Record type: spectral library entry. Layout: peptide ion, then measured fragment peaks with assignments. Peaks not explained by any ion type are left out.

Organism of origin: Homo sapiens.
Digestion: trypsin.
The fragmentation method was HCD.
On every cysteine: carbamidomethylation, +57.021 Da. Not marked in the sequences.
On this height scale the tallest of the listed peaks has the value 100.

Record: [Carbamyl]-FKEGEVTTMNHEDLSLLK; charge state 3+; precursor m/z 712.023
1) 147.113 [36%] = y1
2) 169.061 [6%] = EG-H2O internal
3) 187.072 [23%] = EG internal
4) 201.123 [7%] = VT internal
5) 260.196 [31%] = y2
6) 298.103 [15%] = EGE-H2O internal
7) 302.149 [72%] = b2-NH3
8) 316.114 [27%] = EGE internal
9) 319.175 [45%] = b2
10) 373.279 [8%] = y3
11) 431.191 [16%] = b3-NH3
12) 448.216 [8%] = b3
13) 460.311 [10%] = y4
14) 477.762 [7%] = y8^2
15) 573.396 [20%] = y5
16) 650.830 [8%] = y11^2
17) 688.425 [15%] = y6
18) 692.347 [8%] = y12-H2O^2
19) 701.353 [74%] = y12^2
20) 742.381 [7%] = y13-NH3^2
21) 750.887 [35%] = y13^2
22) 815.405 [6%] = y14^2
23) 817.474 [26%] = y7
24) 835.411 [21%] = y15-NH3^2
25) 843.918 [77%] = y15^2
26) 899.441 [35%] = y16-H2O^2
27) 899.938 [49%] = y16-NH3^2
28) 908.441 [100%] = y16^2
29) 954.530 [19%] = y8
30) 1199.606 [18%] = y10
31) 1300.663 [22%] = y11
32) 1401.695 [24%] = y12
Conf.: very strong

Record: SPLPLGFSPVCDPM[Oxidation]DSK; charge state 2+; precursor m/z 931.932
1) 129.102 [67%] = y1-H2O
2) 130.086 [39%] = y1-NH3
3) 147.113 [45%] = y1
4) 157.097 [58%] = a2
5) 167.081 [37%] = b2-H2O
6) 185.092 [92%] = b2
7) 234.144 [26%] = y2
8) 268.167 [33%] = PLG internal
9) 280.165 [30%] = b3-H2O
10) 298.176 [43%] = b3
11) 395.230 [11%] = b4
12) 415.234 [9%] = PLGF internal
13) 472.187 [20%] = PVCD internal
14) 502.264 [24%] = PLGFS internal
15) 529.260 [50%] = y5-CH4SO
16) 593.260 [100%] = y5
17) 712.402 [10%] = b7
18) 1000.439 [28%] = y9-CH4SO
19) 1064.448 [51%] = y9
20) 1151.460 [26%] = y10
21) 1291.564 [9%] = y12-CH4SO
22) 1355.559 [22%] = y12
23) 1565.687 [12%] = y14
Conf.: strong

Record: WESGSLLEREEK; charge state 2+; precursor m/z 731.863
1) 102.056 [4%] = immonium E
2) 129.102 [24%] = y1-H2O
3) 130.086 [8%] = y1-NH3
4) 147.113 [21%] = y1
5) 159.091 [70%] = immonium W
6) 258.145 [7%] = y2-H2O
7) 276.156 [12%] = y2
8) 288.134 [27%] = a2
9) 316.129 [53%] = b2
10) 345.178 [4%] = SGSL internal
11) 403.161 [3%] = b3
12) 561.304 [19%] = y4
13) 574.298 [54%] = y10^2
14) 638.822 [19%] = y11^2
15) 690.339 [20%] = y5
16) 722.851 [7%] = precursor-H2O^2
17) 723.351 [45%] = precursor-NH3^2
18) 803.424 [24%] = y6
19) 916.507 [16%] = y7
20) 1003.536 [5%] = y8
21) 1004.541 [6%] = y8 M+1
22) 1060.561 [23%] = y9
23) 1129.572 [7%] = y10-H2O
24) 1147.597 [100%] = y10
25) 1187.549 [5%] = b10
26) 1276.636 [20%] = y11
27) 1316.615 [12%] = b11
Conf.: very strong